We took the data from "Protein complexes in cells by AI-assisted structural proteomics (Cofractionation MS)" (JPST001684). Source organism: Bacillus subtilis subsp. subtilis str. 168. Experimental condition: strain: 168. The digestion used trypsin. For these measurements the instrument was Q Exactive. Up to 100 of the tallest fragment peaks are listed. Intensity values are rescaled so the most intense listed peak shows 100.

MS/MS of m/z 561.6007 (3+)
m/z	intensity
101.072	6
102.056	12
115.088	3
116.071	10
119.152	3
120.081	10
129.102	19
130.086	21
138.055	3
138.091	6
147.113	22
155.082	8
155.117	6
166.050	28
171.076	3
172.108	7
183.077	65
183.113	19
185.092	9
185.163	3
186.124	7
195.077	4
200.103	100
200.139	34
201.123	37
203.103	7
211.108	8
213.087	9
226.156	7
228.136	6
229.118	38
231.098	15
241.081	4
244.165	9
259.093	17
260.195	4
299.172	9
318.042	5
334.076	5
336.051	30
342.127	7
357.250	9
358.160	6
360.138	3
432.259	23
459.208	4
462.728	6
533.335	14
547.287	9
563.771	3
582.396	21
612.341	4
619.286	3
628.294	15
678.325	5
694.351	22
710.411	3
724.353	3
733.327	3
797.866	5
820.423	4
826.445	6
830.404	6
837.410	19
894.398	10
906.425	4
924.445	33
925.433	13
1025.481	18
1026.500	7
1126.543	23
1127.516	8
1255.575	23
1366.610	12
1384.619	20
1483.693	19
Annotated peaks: y1 (147.11), y3 (432.26), y4 (547.29), y5 (694.35), y6 (837.41), y7 (924.45), y7^2+ (462.73), y8 (1025.48), y9 (1126.54), y9^2+ (563.77), y10 (1255.58), y10^2+ (628.29), y11 (1384.62), y12 (1483.69), b2 (200.10), b3 (299.17), y1-H2O (129.10), y1-NH3 (130.09), y7-H2O (906.43), y10-H2O^2+ (619.29), y11-H2O (1366.61), y13-NH3^2+ (797.87), b2-NH3 (183.08), a2 (172.11), internal TT-H2O (185.09), internal QV-CO (200.14), internal VE-CO (201.12), internal TT (203.10), internal VE-H2O (211.11), internal ET-H2O (213.09), internal QV (228.14), internal VE (229.12), internal ET (231.10), internal EE-H2O (241.08), internal EE (259.09), internal EET-H2O (342.13), internal VEE (358.16), internal EET (360.14), internal VEET (459.21), immonium Q (101.07), immonium E (102.06), immonium F (120.08)
Likeliest peptide: AQVEETTSE[+14.0157]FDREK 90%
Modified residues: methylation on E9
Molecular formula: C70H111N19O29
Theoretical neutral mass: 1681.7795 Da
Error: +0.5 ppm
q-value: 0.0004
Source protein: Chaperonin GroEL (groEL, P28598)
Residues: 349-362
Organism: Bacillus subtilis
Observed mass: 1681.780 Da
Residues whose order the peaks leave open: A1-Q2, R12-E13